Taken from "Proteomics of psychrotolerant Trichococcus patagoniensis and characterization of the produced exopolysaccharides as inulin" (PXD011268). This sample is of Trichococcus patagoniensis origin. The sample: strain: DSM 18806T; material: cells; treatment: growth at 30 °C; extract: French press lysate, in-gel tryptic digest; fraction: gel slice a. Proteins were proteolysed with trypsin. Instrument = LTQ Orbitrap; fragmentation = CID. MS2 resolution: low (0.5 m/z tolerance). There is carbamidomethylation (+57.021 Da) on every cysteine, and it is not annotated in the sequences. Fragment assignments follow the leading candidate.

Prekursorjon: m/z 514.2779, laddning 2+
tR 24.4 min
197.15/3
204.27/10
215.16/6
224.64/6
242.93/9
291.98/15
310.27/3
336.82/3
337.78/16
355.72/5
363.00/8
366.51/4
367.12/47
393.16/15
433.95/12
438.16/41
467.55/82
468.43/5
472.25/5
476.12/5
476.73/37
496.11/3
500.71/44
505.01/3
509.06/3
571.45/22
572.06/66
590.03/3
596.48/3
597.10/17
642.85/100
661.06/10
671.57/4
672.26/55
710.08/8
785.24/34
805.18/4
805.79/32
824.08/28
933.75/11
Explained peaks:
  204.27 y2
  215.16 a2
  242.93 b2
  336.82 y6++
  367.12 y3
  393.16 y7++
  438.16 y4
  476.73 b8++
  509.06 y5
  590.03 b5
  661.06 b6
  672.26 y6
  785.24 y7
  824.08 b7
Interpretation: EIIYAAYKG
Confidence: 99%
Chemical formula: C49H74N10O14
Calculated mass: 1026.5386 Da
Precursor mass error: +2.6 ppm
Backbone bonds with an ion: 7 of 8
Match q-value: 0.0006
From protein: Aldehyde-alcohol dehydrogenase (C8U37_1337, A0A2T5I843)
Residues: 859-867
Species: Trichococcus patagoniensis
Measured neutral mass: 1026.541 Da
Order not shown by the fragments: E1-I2